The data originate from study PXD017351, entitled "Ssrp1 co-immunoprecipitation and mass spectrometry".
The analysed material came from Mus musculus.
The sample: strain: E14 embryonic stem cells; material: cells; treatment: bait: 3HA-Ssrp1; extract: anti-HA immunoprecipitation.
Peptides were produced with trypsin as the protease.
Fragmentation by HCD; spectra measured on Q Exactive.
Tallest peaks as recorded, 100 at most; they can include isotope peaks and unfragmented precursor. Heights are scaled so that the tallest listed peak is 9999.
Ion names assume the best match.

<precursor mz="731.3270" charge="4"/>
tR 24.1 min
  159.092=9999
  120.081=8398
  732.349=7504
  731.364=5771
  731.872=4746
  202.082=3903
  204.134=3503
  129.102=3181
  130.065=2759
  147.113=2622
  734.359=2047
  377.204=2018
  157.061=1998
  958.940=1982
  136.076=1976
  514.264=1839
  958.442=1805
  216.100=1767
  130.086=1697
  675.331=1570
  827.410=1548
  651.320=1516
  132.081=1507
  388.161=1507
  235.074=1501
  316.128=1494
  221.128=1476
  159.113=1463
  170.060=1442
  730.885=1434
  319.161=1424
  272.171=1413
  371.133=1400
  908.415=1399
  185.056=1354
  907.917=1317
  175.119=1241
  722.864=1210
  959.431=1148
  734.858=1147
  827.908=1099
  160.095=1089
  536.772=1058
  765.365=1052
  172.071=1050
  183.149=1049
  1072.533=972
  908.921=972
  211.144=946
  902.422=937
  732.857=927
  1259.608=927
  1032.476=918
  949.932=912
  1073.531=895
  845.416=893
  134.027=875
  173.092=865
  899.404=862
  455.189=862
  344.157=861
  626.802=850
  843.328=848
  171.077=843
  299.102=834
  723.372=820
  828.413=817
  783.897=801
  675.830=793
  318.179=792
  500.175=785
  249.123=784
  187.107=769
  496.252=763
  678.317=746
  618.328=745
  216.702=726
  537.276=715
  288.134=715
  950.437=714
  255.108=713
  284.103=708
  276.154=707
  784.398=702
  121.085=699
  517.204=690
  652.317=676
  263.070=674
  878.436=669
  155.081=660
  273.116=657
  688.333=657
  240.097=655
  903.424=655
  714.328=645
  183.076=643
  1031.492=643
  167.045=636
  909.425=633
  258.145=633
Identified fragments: 120.081 (Imm-F) | 121.085 (Imm-F iso1) | 129.102 (y(1)-H2O) | 130.086 (y(1)-NH3) | 147.113 (y(1)) | 159.092 (Imm-W) | 159.113 (SV-CO internal) | 160.095 (Imm-W iso1) | 172.071 (GN internal) | 185.056 (b(2)-NH3) | 187.107 (SV internal) | 202.082 (b(2)) | 216.100 (NT internal) | 235.074 (TC[+58.0055]-CO internal) | 249.123 (y(4)-NH3²⁺) | 258.145 (y(2)-H2O) | 263.070 (TC[+58.0055] internal) | 276.154 (y(2)) | 288.134 (WE-CO internal) | 316.128 (WE internal) | 344.157 (AGNT internal) | 371.133 (b(3)-NH3) | 377.204 (y(3)) | 388.161 (b(3)) | 496.252 (y(4)-H2O) | 500.175 (b(4)-NH3) | 514.264 (y(4)) | 517.204 (b(4)) | 536.772 (y(9)²⁺) | 537.276 (y(9)²⁺ iso1) | 651.320 (y(5)) | 734.359 (y(12)²⁺) | 734.858 (y(12)²⁺ iso1) | 765.365 (y(6)) | 783.897 (y(13)²⁺) | 784.398 (y(13)²⁺ iso1) | 827.410 (y(14)²⁺) | 827.908 (y(14)²⁺ iso1) | 828.413 (y(14)²⁺ iso2) | 843.328 (b(8)-NH3) | 899.404 (y(15)-NH3²⁺) | 902.422 (y(7)) | 903.424 (y(7) iso1) | 907.917 (y(15)²⁺) | 908.415 (y(15)²⁺ iso1) | 908.921 (y(15)²⁺ iso2) | 909.425 (y(15)²⁺ iso3) | 949.932 (y(16)-NH3²⁺) | 950.437 (y(16)-NH3²⁺ iso1) | 958.442 (y(16)²⁺) | 958.940 (y(16)²⁺ iso1) | 1072.533 (y(9)) | 1073.531 (y(9) iso1)
Interpretation: SNWEAGNTFTC[+58.0055]SVLH[+15.9949]EGLHNHHTEK (40%); something unlisted (60%)